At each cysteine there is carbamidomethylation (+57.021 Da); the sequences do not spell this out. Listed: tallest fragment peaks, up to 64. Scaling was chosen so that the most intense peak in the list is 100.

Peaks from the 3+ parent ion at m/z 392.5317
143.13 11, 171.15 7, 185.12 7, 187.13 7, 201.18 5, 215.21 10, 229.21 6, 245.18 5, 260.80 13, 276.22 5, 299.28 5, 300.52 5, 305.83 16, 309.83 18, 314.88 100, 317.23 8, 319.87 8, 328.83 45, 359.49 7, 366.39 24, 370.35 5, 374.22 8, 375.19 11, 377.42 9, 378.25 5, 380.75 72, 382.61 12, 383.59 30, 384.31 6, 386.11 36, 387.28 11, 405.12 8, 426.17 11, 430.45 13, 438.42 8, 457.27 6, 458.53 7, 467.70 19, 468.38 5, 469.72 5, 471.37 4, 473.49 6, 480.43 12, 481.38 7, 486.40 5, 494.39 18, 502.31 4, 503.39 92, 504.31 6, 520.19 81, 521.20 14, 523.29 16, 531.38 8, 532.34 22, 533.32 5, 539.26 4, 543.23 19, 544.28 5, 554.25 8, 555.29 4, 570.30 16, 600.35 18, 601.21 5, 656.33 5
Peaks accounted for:
y2: 276.22
y3: 405.12
y4: 520.19
y4^2: 260.80
y5^2: 317.23
y8^2: 503.39
b2: 171.15
b3: 299.28
b5: 543.23
b6: 656.33
b6^2: 328.83
b7^2: 386.11
b6-H2O^2: 319.87
b7-H2O^2: 377.42
a2: 143.13
y4+i: 521.20
b5+i: 544.28
Leading candidate: GLKDELDEEK (98%)
Modifications: none | Precursor error: +1.3 ppm | Intensity explained: 38% | Bond coverage: 6 of 9 | Measured neutral mass: 1174.573 Da

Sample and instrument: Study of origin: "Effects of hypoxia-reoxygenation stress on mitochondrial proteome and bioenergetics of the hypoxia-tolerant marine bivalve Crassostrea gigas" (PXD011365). Species of origin: Magallana gigas. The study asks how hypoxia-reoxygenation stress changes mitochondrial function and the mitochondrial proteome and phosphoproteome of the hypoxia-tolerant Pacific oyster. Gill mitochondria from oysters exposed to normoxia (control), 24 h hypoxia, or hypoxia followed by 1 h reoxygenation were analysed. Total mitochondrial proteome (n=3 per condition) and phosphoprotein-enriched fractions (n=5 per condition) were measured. The sample: material: gill mitochondria; extract: phosphoprotein-enriched mitochondrial proteins. Protease for the digest: trypsin. Fragment masses are of low resolution, good to about 0.5 m/z.